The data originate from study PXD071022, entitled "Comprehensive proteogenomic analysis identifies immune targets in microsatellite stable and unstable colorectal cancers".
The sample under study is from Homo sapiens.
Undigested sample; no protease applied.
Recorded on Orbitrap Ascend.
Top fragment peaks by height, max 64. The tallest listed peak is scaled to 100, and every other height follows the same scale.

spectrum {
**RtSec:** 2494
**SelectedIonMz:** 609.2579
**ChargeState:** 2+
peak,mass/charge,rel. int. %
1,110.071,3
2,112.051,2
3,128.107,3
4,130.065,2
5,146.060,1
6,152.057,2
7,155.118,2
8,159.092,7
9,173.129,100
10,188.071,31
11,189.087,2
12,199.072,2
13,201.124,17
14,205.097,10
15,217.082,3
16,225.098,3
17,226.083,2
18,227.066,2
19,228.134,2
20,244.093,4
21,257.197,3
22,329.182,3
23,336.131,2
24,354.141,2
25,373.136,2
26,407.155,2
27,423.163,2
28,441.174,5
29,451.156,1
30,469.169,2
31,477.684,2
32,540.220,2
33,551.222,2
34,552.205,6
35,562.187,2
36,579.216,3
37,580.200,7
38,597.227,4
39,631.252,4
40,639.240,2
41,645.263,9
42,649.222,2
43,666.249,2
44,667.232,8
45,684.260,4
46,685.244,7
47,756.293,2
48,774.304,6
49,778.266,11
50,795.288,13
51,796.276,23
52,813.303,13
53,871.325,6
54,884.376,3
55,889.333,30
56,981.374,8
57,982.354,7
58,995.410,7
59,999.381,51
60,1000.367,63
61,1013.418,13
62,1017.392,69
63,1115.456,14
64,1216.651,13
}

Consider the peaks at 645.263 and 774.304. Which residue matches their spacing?
A residue mass of 129.043, that of glutamate (E), matches the observed gap of 129.041.

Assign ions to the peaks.
110.071 -> immonium H; 159.092 -> immonium W; 173.129 -> a2; 189.087 -> internal ES-CO; 199.072 -> internal ES-H2O; 201.124 -> b2; 205.097 -> y1; 217.082 -> internal ES; 225.098 -> internal SH; 228.134 -> internal VQ; 244.093 -> internal QD; 329.182 -> b3; 336.131 -> internal ESH-H2O; 354.141 -> internal ESH; 373.136 -> internal QDE; 441.174 -> internal ESHS; 469.169 -> internal DESH; 540.220 -> y4-H2O; 645.263 -> y5; 756.293 -> y6-H2O; 774.304 -> y6; 871.325 -> y7-H2O; 884.376 -> b8; 889.333 -> y7; 995.410 -> b9-H2O; 999.381 -> y8-H2O; 1000.367 -> y8-NH3; 1013.418 -> b9; 1017.392 -> y8

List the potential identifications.
TVQDESHSEW, probability 99%

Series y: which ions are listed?
y1, y5, y6, y7 and y8.

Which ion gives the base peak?
The signal at m/z 173.129 is annotated a2: the first 2 residues (TV), charge 1+, minus CO.

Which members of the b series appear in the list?
b2, b3, b8 and b9.

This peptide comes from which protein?
Small ribosomal subunit protein RACK1 (RACK1, P63244), residues 141 to 150.